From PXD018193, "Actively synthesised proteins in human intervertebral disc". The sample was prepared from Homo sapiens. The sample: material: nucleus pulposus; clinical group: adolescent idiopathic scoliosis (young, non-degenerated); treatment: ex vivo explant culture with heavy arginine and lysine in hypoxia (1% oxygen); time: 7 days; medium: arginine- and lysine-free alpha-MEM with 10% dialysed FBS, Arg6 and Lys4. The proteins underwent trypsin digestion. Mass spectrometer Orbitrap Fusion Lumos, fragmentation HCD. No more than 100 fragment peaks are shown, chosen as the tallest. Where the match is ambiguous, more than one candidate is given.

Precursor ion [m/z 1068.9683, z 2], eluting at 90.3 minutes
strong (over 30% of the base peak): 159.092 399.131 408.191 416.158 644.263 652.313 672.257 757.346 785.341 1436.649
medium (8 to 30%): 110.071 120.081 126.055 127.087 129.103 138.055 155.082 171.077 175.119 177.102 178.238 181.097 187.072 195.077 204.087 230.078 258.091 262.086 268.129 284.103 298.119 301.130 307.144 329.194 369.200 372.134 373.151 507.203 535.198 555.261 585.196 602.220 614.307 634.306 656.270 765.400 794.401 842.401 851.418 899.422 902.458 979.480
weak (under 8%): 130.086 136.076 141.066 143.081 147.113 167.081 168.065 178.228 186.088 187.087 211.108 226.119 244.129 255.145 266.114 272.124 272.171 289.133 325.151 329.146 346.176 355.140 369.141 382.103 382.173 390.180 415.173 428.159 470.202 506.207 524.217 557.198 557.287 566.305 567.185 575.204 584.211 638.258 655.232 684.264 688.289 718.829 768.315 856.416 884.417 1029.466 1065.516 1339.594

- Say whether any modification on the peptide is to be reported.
  Yes, modified as follows: carbamidomethylation on C8 and carbamidomethylation on C16.

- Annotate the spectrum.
  imm(H) at 110.071, imm(F) at 120.081, y1-H2O at 129.103, y1-NH3 at 130.086, imm(Y) at 136.076, y1 at 147.113, imm(W) at 159.092, b2 at 187.072, y2-H2O at 289.133, y2 at 307.144, internal NDV at 329.146, internal PFT at 346.176, b3-H2O at 355.140, internal PC[Carbamidomethyl]N at 372.134, b3 at 373.151, y3-H2O at 390.180, y3 at 408.191, internal NYH at 415.173, internal WND at 416.158, internal PFTC[Carbamidomethyl] at 506.207, internal PC[Carbamidomethyl]NY at 535.198, y4 at 555.261, internal C[Carbamidomethyl]NYH at 575.204, b5-H2O at 584.211, b5-NH3 at 585.196, b5 at 602.220, y5-H2O at 634.306, y5 at 652.313, internal PC[Carbamidomethyl]NYH at 672.257, b6-NH3 at 684.264, y11++ at 718.829, y6 at 765.400, internal PC[Carbamidomethyl]NYHL at 785.341, y7 at 902.458, y8 at 1065.516, y10 at 1339.594, y11 at 1436.649

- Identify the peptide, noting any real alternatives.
  GEWNDVPC[Carbamidomethyl]NYHLPFTC[Carbamidomethyl]K
Chance of being right: 99%